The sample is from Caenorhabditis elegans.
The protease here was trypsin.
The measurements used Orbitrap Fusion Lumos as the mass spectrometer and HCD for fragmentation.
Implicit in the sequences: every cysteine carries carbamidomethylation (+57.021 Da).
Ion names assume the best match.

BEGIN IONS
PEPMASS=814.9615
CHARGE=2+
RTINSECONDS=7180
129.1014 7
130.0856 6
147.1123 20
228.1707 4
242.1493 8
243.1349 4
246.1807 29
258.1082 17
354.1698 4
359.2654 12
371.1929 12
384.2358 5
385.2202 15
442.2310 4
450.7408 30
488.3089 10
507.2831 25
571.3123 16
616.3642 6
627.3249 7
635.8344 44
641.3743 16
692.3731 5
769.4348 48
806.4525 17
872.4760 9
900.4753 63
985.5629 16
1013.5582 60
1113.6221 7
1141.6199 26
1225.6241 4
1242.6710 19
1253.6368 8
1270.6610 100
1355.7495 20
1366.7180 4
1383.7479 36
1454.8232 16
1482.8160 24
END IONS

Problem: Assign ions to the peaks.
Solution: 147.1123 y1; 246.1807 y2; 359.2654 y3; 488.3089 y4; 616.3642 y5; 384.2358 b3; 641.3743 b6; 769.4348 b7; 385.2202 b7(2+); 900.4753 b8; 450.7408 b8(2+); 1013.5582 b9; 507.2831 b9(2+); 1141.6199 b10; 571.3123 b10(2+); 1270.6610 b11; 635.8344 b11(2+); 1383.7479 b12; 692.3731 b12(2+); 1482.8160 b13; 129.1014 y1-18; 130.0856 y1-17; 228.1707 y2-18; 1355.7495 y12-18; 442.2310 b8-17(2+); 1253.6368 b11-17; 627.3249 b11-17(2+); 1366.7180 b12-17; 872.4760 a8; 985.5629 a9; 1113.6221 a10; 1242.6710 a11; 1454.8232 a13; 806.4525 prec-17(2+); 242.1493 internal-IQ; 243.1349 internal-EI; 258.1082 internal-QE; 371.1929 internal-LQE

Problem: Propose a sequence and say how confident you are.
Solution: RVQSGIQMLQEIVK [0.99]

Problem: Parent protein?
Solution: Vitellogenin-3 (vit-3, Q9N4J2), residues 736 to 749; the same sequence is also encoded elsewhere (other genes: 2).